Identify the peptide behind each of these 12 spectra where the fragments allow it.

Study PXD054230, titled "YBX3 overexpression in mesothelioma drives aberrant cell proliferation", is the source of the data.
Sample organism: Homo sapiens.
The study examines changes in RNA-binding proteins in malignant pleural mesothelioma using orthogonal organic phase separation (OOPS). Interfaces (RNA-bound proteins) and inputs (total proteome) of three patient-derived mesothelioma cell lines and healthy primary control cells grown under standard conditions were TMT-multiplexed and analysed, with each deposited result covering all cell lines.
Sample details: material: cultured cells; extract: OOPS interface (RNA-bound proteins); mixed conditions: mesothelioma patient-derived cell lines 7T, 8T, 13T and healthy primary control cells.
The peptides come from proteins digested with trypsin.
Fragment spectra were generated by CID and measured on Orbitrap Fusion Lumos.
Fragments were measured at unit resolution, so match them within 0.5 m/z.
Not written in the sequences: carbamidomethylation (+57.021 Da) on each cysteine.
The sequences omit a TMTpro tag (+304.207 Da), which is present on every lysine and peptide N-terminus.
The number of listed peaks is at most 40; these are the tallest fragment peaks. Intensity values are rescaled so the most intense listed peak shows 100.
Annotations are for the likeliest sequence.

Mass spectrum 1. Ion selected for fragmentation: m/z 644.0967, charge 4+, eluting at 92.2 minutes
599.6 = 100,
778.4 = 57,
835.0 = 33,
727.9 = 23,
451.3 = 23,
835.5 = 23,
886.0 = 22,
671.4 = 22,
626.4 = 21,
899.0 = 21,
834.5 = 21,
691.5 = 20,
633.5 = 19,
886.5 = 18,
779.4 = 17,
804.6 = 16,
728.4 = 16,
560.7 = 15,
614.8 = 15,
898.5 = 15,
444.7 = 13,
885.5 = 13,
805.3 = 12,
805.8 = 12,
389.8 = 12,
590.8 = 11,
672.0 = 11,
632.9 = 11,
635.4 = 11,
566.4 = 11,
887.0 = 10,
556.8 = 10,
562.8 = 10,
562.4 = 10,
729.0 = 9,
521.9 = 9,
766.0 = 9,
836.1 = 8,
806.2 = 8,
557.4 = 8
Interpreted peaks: nothing assigned
Shortlist: no reliable match

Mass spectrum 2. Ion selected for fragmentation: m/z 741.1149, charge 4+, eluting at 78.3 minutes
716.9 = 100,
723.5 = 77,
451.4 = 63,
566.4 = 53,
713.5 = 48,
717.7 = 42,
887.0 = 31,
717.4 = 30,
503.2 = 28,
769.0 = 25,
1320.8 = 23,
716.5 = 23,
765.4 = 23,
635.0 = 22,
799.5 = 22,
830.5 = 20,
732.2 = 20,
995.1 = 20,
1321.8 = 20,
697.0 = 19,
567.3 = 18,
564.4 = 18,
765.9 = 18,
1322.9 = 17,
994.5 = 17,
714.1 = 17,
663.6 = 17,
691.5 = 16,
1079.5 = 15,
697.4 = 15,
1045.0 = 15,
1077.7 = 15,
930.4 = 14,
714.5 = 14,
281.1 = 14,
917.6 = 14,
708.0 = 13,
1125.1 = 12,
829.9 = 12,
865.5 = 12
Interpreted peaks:
716.9 y9^2+ or b7^2+
451.4 y1
566.4 y2
713.5 y3
765.4 y10^2+ or b8^2+
567.3 y2 isotope
994.5 b12^2+
1045.0 b13^2+
930.4 b11^2+
708.0 y9-H2O^2+ or b7-H2O^2+
1125.1 b14^2+
829.9 b9^2+
865.5 b10^2+
Shortlist:
  GFN[Deamidated]CESKPEAEETCFDK, 0.65

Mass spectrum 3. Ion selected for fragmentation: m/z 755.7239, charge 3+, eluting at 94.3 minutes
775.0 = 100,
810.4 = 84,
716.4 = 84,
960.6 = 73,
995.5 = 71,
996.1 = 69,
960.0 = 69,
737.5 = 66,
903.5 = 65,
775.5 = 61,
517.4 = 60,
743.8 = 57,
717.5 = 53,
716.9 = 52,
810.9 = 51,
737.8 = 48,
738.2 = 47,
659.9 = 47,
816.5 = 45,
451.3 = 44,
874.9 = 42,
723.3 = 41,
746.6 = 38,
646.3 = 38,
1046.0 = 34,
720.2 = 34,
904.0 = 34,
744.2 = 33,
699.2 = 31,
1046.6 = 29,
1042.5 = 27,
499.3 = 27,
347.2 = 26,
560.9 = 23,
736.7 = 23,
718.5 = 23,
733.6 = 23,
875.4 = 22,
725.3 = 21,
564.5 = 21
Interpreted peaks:
775.0 b12^2+
810.4 b13^2+
995.5 b17^2+
960.0 b16^2+
903.5 b15^2+
517.4 y5
816.5 y8
874.9 b14^2+
646.3 y6
1046.0 b18^2+
499.3 y5-H2O
347.2 y3
560.9 b8^2+
725.3 b11^2+
564.5 y11-H2O^2+
Shortlist:
  DTN[Deamidated]GENIAESLVAEGLATR, 0.75
  DTNGEN[Deamidated]IAESLVAEGLATR, 0.15

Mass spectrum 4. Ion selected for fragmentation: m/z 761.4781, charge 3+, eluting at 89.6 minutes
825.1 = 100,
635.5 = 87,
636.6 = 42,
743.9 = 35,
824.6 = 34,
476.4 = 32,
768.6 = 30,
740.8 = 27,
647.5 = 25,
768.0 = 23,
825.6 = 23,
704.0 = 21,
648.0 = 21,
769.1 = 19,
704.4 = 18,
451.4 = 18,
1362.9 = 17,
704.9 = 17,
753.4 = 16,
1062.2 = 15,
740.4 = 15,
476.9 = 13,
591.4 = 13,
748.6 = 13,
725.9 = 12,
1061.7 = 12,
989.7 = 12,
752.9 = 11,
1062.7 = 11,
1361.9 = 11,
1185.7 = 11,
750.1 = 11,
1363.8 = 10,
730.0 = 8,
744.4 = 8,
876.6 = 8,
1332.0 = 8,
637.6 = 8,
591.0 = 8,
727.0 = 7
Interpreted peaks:
635.5 y3
636.6 y3 isotope
824.6 b10^2+
476.4 b3^2+
647.5 b7^2+
768.0 b9^2+
704.0 b8^2+
451.4 y1
748.6 y4
989.7 y6
876.6 y5
1332.0 y10
591.0 b6^2+
Shortlist:
  KVN[Deamidated]GTAIIQLPSK, 0.98
Modified residues: deamidation on N3
Calculated monoisotopic mass: 2281.4191 Da

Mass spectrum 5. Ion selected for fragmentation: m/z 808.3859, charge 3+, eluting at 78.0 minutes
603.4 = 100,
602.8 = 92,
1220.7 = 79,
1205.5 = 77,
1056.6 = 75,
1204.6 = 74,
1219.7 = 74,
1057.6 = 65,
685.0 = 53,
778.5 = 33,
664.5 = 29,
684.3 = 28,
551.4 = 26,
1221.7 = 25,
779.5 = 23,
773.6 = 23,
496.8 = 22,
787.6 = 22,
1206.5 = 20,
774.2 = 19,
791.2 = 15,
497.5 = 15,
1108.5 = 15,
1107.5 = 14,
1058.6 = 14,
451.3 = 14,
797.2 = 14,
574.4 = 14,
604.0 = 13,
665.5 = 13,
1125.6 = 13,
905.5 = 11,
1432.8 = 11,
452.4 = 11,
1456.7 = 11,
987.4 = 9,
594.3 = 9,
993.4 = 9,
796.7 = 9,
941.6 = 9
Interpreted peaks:
602.8 y10^2+
1056.6 b6 or b15^2+
1204.6 y10
1219.7 b7
778.5 b4
664.5 b3
684.3 y11^2+
551.4 b2
496.8 y8^2+
1107.5 y9
574.4 y4
665.5 b3 isotope
905.5 y7
941.6 b5
Shortlist:
  FVINYDYPN[Deamidated]SSEDYVHR, 0.80

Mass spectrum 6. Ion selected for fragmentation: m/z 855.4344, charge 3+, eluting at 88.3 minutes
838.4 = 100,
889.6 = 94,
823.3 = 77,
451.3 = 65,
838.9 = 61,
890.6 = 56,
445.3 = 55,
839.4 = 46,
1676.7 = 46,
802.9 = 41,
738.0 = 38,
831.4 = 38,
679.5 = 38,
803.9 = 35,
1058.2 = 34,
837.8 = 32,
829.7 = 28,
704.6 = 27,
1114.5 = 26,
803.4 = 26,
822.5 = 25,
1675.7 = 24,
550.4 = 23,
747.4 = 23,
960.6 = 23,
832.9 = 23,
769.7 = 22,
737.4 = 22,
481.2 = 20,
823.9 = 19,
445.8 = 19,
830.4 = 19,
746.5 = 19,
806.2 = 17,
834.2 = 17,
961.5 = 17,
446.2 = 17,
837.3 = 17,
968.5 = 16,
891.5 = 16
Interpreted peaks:
838.4 b13^2+
889.6 y5
451.3 y1
890.6 y5 isotope
445.3 y5^2+
802.9 b12^2+
679.5 y3
1114.5 b8
1675.7 b13
550.4 y2
747.4 b5
960.6 y6
737.4 b11^2+
961.5 y6 isotope
Shortlist:
  AANDAGYFN[Deamidated]DEMAPIEVK, 0.60
  AAN[Deamidated]DAGYFNDEMAPIEVK, 0.15

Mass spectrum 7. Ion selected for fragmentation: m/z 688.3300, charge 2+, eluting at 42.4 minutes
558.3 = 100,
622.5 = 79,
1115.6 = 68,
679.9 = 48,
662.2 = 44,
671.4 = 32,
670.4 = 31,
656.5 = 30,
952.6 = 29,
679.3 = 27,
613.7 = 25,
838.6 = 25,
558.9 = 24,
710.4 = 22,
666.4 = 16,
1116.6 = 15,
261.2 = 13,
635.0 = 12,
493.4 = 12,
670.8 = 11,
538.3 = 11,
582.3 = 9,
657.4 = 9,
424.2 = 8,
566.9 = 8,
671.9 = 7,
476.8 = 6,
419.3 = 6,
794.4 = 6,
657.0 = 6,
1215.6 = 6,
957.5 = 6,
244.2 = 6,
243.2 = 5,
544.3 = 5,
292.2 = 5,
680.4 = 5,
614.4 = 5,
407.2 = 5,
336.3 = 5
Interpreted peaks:
1115.6 b6
952.6 b5
679.3 precursor-H2O^2+
838.6 b4
710.4 b3
666.4 y5
1116.6 b6 isotope
261.2 y2
538.3 y4
582.3 b2
424.2 y3
419.3 b1
794.4 y6
1215.6 a7
957.5 y7
244.2 y2-NH3
243.2 y2-H2O
407.2 y3-NH3
Shortlist:
  NYQQNYQN, 0.99
Modified residues: only the fixed ones
Calculated monoisotopic mass: 1374.6489 Da

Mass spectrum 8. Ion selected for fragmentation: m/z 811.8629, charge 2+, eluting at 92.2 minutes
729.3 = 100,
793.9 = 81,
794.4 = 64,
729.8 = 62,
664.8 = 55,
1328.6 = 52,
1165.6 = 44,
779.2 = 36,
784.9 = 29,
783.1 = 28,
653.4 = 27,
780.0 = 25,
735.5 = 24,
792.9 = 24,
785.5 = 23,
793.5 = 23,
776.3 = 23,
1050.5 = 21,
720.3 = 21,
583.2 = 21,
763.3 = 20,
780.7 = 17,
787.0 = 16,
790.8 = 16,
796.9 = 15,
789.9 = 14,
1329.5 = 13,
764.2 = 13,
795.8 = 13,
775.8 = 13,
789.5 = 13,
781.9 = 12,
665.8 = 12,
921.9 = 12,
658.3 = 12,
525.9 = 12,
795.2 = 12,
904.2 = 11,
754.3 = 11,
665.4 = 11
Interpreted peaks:
1328.6 b9
1165.6 b8
735.5 b4
1050.5 b7
1329.5 b9 isotope
Shortlist:
  AIDMADEDYEF, 0.90
Modified residues: only the fixed ones
Calculated monoisotopic mass: 1621.7142 Da

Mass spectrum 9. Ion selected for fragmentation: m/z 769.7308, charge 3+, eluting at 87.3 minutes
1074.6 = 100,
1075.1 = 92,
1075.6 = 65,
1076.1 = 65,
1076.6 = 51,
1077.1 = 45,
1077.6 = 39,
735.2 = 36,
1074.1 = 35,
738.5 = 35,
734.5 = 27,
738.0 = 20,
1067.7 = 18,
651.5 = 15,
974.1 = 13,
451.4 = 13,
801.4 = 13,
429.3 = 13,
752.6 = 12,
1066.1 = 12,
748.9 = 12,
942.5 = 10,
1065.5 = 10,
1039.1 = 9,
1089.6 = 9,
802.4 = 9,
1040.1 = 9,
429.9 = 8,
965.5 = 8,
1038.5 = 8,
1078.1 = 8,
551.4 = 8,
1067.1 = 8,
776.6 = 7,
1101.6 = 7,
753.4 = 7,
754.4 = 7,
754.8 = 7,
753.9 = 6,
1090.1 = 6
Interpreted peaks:
801.4 b4
429.3 y4^2+
802.4 b4 isotope
551.4 y6^2+
1101.6 y6
753.9 y9^2+
Shortlist:
  GYFEYIEEN[Deamidated]KYSR, 0.30

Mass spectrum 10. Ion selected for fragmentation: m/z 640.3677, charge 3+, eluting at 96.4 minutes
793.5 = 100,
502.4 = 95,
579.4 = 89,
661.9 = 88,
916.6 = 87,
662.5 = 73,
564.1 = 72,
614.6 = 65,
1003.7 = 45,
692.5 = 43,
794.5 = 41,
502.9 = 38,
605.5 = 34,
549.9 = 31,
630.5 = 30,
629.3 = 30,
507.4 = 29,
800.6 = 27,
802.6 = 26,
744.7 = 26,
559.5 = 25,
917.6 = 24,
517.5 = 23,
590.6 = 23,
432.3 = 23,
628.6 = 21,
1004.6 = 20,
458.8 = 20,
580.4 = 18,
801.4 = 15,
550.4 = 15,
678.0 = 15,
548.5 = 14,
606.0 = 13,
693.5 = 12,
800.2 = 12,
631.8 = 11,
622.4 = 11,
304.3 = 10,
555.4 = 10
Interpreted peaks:
793.5 y6
502.4 y8^2+
579.4 y4
661.9 b10-H2O^2+
916.6 b6
564.1 b8^2+
614.6 b9^2+
1003.7 y8
692.5 y5
794.5 y6 isotope
605.5 b9-H2O^2+
630.5 b3
507.4 b7^2+
802.6 b5
744.7 b11^2+
559.5 y9^2+
917.6 b6 isotope
517.5 b2
432.3 y3
1004.6 y8 isotope
580.4 y4 isotope
550.4 y9-H2O^2+
693.5 y5 isotope
304.3 y2
Shortlist:
  LVIN[Deamidated]GNPITIFQER, 0.80
  LVINGN[Deamidated]PITIFQER, 0.15

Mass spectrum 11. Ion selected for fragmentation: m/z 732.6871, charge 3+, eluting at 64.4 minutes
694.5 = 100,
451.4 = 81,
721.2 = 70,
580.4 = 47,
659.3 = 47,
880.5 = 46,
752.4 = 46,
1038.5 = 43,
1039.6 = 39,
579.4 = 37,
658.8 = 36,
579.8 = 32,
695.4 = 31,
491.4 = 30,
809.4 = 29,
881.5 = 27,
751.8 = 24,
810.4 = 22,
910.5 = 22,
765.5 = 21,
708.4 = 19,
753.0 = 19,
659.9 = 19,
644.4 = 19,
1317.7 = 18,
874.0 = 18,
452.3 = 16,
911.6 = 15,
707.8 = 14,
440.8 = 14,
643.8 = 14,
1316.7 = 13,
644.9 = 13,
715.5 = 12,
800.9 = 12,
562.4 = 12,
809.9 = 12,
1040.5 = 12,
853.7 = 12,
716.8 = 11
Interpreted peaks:
694.5 y3 or y9^2+
451.4 y1
659.3 b8^2+
880.5 y5
1038.5 b6
579.4 y2
579.8 y7^2+
491.4 b1
809.4 b4 or b11^2+
881.5 y5 isotope
751.8 b10^2+
910.5 b5
765.5 y4
708.4 b3
452.3 y1 isotope
911.6 b5 isotope
440.8 y5^2+
643.8 y8^2+
1316.7 b8
562.4 y2-NH3
853.7 y12^2+
Shortlist:
  WCGTTQN[Deamidated]YDADQK, 0.80
  WCGTTQ[Deamidated]NYDADQK, 0.10

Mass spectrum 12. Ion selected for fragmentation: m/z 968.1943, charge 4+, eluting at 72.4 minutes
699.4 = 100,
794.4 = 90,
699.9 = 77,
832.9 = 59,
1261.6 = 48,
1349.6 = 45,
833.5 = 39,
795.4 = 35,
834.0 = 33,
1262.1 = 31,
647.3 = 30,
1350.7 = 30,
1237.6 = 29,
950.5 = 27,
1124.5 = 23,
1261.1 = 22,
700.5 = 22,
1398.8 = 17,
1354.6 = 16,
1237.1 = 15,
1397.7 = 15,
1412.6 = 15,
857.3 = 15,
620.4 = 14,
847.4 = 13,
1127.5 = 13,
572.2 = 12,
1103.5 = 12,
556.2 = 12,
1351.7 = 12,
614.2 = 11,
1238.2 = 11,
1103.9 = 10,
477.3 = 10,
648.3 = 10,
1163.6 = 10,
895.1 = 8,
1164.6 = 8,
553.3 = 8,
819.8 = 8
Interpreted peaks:
699.4 y14^2+
794.4 b5
832.9 y17^2+
1349.6 b11
795.4 b5 isotope
647.3 y6
1350.7 b11 isotope
1261.1 y26^2+
1237.1 b23^2+
1397.7 y14
847.4 y8
572.2 y5-H2O or b3-H2O
1103.5 b20^2+
614.2 y12^2+
477.3 b2
648.3 y6 isotope
1163.6 b9
1164.6 b9 isotope
Shortlist:
  GDP[Oxidation]GFP[Oxidation]GAQGEP[Oxidation]GSQGEP[Oxidation]GDPGLP[Oxidation]GPP[Oxidation]GLSIGDGDQR, 0.35